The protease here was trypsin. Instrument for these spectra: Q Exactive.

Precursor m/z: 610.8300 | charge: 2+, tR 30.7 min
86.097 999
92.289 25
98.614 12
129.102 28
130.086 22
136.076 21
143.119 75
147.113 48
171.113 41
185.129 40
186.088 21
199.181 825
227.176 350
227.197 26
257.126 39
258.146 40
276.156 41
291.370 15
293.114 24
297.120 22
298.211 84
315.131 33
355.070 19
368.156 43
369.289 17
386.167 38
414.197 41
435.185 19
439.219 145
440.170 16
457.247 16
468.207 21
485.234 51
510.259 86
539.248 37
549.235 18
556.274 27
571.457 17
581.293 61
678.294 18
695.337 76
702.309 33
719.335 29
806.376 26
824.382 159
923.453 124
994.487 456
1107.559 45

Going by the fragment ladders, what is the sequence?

In neutral form, the 2+ precursor at m/z 610.8300 has a mass of 1219.645 Da.

Start at 19.018 (water plus a proton) and follow the y series from the C-terminus:
y1 147.113: +128.095 = K
y2 276.156: +129.043 = E
y3 439.219: +163.063 = Y
y4 510.259: +71.040 = A
y5 581.293: +71.034 = A
y6 695.337: +114.044 = N
y7 824.382: +129.045 = E
y8 923.453: +99.071 = V
y9 994.487: +71.034 = A
Beyond the last y ion, up to the whole peptide (MH+): 226.17 = tentatively L/I + L/I

Stepping through the b ions from the N-terminus, beginning from a proton (1.007):
b2 227.176: +226.169 = tentatively L/I + L/I
b3 298.211: +71.035 = A

So far the sequence reads {226.169}AVENAAYEK, with masses in place of the unread parts.

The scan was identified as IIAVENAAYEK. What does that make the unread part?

226.169 = II (calculated 226.168)
Whole peptide: calculated 1219.645 Da, measured 1219.645.

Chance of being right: 0.99
Fragment matches: {"86.10": "imm(L/I)", "129.10": "y1-H2O", "130.09": "y1-NH3", "136.08": "imm(Y)", "143.12": "internal-AV-CO", "147.11": "y1", "171.11": "internal-AV", "185.13": "internal-IA", "186.09": "internal-NA", "199.18": "a2", "227.18": "b2", "257.13": "internal-NAA", "258.15": "y2-H2O", "276.16": "y2", "293.11": "internal-YE", "297.12": "internal-ENA-H2O", "298.21": "b3", "315.13": "internal-ENA", "386.17": "internal-ENAA", "414.20": "internal-AVEN", "435.19": "internal-AAYE", "439.22": "y3", "510.26": "y4", "581.29": "y5", "695.34": "y6", "806.38": "y7-H2O", "824.38": "y7", "923.45": "y8", "994.49": "y9"}